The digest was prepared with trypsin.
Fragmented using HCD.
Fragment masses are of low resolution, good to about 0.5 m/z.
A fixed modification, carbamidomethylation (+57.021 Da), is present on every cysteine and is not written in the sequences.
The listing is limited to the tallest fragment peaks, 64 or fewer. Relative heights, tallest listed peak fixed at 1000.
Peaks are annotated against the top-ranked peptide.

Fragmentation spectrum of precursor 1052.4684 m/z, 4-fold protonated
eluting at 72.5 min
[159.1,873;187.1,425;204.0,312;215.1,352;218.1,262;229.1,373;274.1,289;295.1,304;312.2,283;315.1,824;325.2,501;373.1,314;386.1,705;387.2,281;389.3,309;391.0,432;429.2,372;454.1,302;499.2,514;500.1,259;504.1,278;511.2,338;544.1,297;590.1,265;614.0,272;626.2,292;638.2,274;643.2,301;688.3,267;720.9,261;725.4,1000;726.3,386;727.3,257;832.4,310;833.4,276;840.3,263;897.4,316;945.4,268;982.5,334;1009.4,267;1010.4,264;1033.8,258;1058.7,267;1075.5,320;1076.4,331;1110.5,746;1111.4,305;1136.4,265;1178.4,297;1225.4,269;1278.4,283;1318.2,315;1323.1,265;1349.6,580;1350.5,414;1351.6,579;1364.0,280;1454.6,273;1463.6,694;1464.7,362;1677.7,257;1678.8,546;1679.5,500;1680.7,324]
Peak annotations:
* 218.1 = y(2)
* 429.2 = y(4)
* 295.1 = y(5)^2
* 832.4 = y(7)
* 945.4 = y(8)
* 1349.6 = y(11)
* 1225.4 = y(21)^2
* 1075.5 = y(27)^3
* 215.1 = b(2)
* 626.2 = b(5)
* 725.4 = b(6)
* 982.5 = b(8)
* 1110.5 = b(9)
* 1323.1 = b(22)^2
* 1678.8 = b(28)-H2O^2
* 187.1 = a(2)
* 373.1 = a(3)
* 159.1 = immonium W
* 726.3 = b(6) 13C
* 1111.4 = b(9) 13C
* 1350.5 = y(11) 13C
Putative peptide: DVWKPVPCQICVCDNGNVLCDDVICDELKDCPNAK with an M+1 precursor - possible; else DVWKPVPCQICVCDNGNVLCDDVICDELKDCPN[Deamidated]AK - unlikely; else DVWKPVPCQICVCDN[Deamidated]GNVLCDDVICDELKDCPNAK - unlikely